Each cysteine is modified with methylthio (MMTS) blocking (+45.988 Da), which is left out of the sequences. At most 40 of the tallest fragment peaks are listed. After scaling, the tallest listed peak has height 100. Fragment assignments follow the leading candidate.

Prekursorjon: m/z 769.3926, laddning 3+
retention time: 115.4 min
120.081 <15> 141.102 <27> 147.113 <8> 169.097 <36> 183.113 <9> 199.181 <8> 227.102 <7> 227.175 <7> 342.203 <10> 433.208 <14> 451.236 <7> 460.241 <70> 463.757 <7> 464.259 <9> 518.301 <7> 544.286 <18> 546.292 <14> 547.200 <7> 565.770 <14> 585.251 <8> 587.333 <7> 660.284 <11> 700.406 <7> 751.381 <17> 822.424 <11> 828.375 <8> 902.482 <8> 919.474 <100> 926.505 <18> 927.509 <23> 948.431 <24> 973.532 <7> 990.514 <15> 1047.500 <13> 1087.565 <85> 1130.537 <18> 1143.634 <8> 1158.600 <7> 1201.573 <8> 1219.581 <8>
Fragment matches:
147.11 → y1 +K
751.38 → y6
822.42 → y7 +A
919.47 → y8 +P
460.24 → y8 2+
990.51 → y9 +A
1087.57 → y10 +P
544.29 → y10 2+
1158.60 → y11 +A
433.21 → b4
546.29 → b5 +I
948.43 → b9
1047.50 → b10 +V
1219.58 → b12 +TA
451.24 → y8-H2O 2+
1130.54 → b11-H2O
1201.57 → b12-H2O
518.30 → a5
141.10 → internal-AP-CO
169.10 → internal-AP
199.18 → internal-IL-CO
227.18 → internal-IL
547.20 → internal-PATCQ
660.28 → internal-PATCQI
120.08 → imm F
Rank 1: LGFDISEGEVTAPAPATCQILK
Conf.: 90%
Calculated monoisotopic mass: 2305.1334 Da | Explained intensity: 79% | Bond coverage: 11 of 21 | Stretches of unproven order: L1-D4, S6-E9, T17-L21

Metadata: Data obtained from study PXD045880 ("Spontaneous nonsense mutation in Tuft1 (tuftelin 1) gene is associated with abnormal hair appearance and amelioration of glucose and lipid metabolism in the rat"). Sample: Rattus norvegicus. Experimental condition: strain: BXH6 recombinant inbred; material: liver; genotype: wild type. Digest: trypsin. Instrument: Orbitrap Exploris 480 (fragmentation by HCD).